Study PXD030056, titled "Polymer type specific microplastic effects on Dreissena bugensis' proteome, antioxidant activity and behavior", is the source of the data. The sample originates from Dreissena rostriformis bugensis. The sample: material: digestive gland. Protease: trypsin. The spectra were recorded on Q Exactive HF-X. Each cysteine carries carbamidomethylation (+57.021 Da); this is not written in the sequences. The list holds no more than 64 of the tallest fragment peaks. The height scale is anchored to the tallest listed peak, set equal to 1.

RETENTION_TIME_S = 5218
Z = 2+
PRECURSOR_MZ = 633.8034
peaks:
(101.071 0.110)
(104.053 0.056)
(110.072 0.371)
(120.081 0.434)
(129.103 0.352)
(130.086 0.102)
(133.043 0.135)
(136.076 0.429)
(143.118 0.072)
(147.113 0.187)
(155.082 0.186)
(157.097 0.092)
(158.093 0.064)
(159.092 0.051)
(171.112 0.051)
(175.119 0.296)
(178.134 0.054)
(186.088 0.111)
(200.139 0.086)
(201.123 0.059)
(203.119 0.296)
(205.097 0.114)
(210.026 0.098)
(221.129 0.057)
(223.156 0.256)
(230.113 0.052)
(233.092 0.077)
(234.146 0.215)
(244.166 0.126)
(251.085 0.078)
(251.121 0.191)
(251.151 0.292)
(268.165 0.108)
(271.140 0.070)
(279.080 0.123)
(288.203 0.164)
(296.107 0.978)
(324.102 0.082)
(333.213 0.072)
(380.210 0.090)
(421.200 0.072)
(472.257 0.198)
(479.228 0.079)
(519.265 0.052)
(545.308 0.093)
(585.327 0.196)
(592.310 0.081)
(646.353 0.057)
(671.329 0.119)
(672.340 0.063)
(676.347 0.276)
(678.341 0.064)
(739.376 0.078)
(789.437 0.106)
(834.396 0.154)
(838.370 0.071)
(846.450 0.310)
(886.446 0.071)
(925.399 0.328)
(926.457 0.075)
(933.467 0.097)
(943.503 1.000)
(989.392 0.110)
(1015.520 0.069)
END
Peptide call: CYPGIMQEIR
Estimated confidence: 0.99
Competing matches: none
Molecular formula: C54H87N15O16S2
Precursor error: +2.0 ppm
Explained intensity: 41%
Bonds covered: 7 of 9
Precursor neutral mass: 1265.592 Da
Order not shown by the fragments: C1-Y2, Q7-E8
Labelled peaks:
101.071: imm Q
104.053: imm M
133.043: a1
136.076: imm Y
158.093: y1-NH3
175.119: y1
268.165: internal-PGI
288.203: y2
296.107: a2
324.102: b2
472.257: y8++
545.308: y4
676.347: y5
789.437: y6
846.450: y7
943.503: y8